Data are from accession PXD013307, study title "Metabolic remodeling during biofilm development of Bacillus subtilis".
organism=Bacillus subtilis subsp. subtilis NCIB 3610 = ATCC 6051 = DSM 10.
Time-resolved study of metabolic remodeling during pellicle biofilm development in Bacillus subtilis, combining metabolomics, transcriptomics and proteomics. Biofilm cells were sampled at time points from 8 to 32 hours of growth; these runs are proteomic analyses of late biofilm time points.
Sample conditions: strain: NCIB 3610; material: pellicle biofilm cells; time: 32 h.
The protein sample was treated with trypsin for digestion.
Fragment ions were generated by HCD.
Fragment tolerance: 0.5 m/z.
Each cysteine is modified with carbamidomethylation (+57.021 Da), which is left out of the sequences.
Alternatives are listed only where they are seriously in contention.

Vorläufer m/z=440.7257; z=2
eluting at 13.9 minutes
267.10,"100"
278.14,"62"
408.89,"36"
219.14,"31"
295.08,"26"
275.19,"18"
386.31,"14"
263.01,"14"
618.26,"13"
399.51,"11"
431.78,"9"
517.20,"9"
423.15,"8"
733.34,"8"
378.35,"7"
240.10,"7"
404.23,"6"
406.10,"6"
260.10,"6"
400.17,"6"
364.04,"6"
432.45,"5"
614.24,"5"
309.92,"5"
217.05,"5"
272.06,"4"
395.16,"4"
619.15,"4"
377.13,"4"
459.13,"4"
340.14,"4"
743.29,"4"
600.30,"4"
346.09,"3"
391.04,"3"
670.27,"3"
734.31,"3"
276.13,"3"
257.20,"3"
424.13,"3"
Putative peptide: M[+15.9949]DTIEKK, very strong
Elemental formula: C36H65N9O14S; Calculated monoisotopic mass: 879.4372 Da; Error: -0.4 ppm; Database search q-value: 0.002; Organism: Bacillus subtilis; Observed mass: 879.437 Da; Order not shown by the fragments: none
Labelled peaks:
ion	m/z
y(2)-H2O	257.20
b(2)	263.01
y(2)	275.19
b(3)-H2O	346.09
b(3)	364.04
y(3)	404.23
precursor-H2O^2	431.78
b(4)-H2O	459.13
y(4)	517.20
y(5)-H2O	600.30
y(5)	618.26
y(5) M+1	619.15
y(6)	733.34
b(6)	734.31